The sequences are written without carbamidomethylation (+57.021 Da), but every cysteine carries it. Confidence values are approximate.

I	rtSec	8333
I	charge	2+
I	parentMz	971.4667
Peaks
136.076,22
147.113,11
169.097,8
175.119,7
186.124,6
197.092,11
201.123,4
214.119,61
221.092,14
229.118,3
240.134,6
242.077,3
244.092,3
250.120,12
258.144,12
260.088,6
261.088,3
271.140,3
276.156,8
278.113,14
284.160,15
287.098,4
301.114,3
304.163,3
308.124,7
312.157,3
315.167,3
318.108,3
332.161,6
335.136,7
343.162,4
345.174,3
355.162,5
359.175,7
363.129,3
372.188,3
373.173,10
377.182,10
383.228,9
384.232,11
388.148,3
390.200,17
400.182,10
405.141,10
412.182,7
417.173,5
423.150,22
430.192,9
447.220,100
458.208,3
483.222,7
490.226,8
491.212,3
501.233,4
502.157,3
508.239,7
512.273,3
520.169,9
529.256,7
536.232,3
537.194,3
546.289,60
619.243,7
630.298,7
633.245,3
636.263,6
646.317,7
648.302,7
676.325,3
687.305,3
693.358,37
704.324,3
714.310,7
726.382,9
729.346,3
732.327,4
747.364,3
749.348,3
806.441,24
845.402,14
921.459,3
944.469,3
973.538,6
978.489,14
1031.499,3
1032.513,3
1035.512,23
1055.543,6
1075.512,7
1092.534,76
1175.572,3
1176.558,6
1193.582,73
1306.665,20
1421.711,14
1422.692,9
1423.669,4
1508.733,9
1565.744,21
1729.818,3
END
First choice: VNYGSDLTGGGDLFVGNEK
Probability: 0.99
Runners-up: n/a
Modified residues: none | Molecular formula: C84H128N22O31 | Share of listed intensity explained: 74% | Bond coverage: 15 of 18 | From protein: Keratin, type I cytoskeletal 20 (KRT20, P35900) | Protein's organism: Homo sapiens
Peak annotations: 147.11 -> y1, 276.16 -> y2, 390.20 -> y3, 447.22 -> y4, 546.29 -> y5, 693.36 -> y6, 806.44 -> y7, 978.49 -> y9, 1035.51 -> y10, 1092.53 -> y11, 1193.58 -> y12, 1306.67 -> y13, 1508.73 -> y15, 1565.74 -> y16, 214.12 -> b2, 377.18 -> b3, 636.26 -> b6, 749.35 -> b7, 258.14 -> y2-H2O, 372.19 -> y3-H2O, 373.17 -> y3-NH3, 430.19 -> y4-NH3, 676.33 -> y6-NH3, 1075.51 -> y11-NH3, 1175.57 -> y12-H2O, 1176.56 -> y12-NH3, 197.09 -> b2-NH3, 359.18 -> b3-H2O, 417.17 -> b4-NH3, 619.24 -> b6-NH3, 732.33 -> b7-NH3, 186.12 -> a2, 201.12 -> internal-DL-CO, 221.09 -> internal-YG, 229.12 -> internal-DL, 242.08 -> internal-GSD-H2O, 244.09 -> internal-NE, 250.12 -> internal-NY-CO, 260.09 -> internal-GSD, 271.14 -> internal-VGN, 278.11 -> internal-NY, 287.10 -> internal-GGGD, 301.11 -> internal-GNE, 308.12 -> internal-YGS, 335.14 -> internal-NYG, 343.16 -> internal-GGDL, 400.18 -> internal-VGNE, 423.15 -> internal-YGSD, 136.08 -> imm(Y)

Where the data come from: Source species: Homo sapiens. Note that fragmentation was by HCD.